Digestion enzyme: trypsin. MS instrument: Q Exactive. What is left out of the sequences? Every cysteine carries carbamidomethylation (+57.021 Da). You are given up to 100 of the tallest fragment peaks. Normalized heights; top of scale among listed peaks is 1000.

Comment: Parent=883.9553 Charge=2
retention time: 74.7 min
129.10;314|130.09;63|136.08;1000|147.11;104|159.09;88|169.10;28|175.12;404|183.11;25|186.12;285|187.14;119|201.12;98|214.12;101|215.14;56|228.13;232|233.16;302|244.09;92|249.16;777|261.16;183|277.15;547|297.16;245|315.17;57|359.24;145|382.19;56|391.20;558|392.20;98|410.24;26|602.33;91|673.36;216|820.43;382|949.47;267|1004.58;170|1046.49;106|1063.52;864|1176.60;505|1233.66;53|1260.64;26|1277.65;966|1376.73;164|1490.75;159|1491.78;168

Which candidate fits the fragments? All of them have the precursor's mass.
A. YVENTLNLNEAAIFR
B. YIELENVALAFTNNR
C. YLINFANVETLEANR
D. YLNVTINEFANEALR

Answer D: YLNVTINEFANEALR.

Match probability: 99%
Annotated peaks: 136.08 [immonium Y] | 175.12 [y1+] | 183.11 [int VT-H2O] | 186.12 [int NV-CO] | 187.14 [int TI-CO] | 201.12 [int VT] | 214.12 [int NV] | 215.14 [int TI] | 228.13 [int LN] | 244.09 [int NE] | 249.16 [a2+] | 277.15 [b2+] | 297.16 [int NVT-H2O] | 315.17 [int NVT] | 359.24 [y3+] | 391.20 [b3+] | 602.33 [y5+] | 673.36 [y6+] | 820.43 [y7+] | 949.47 [y8+] | 1046.49 [y9-NH3+] | 1063.52 [y9+] | 1176.60 [y10+] | 1260.64 [y11-NH3+] | 1277.65 [y11+] | 1376.73 [y12+] | 1490.75 [y13+]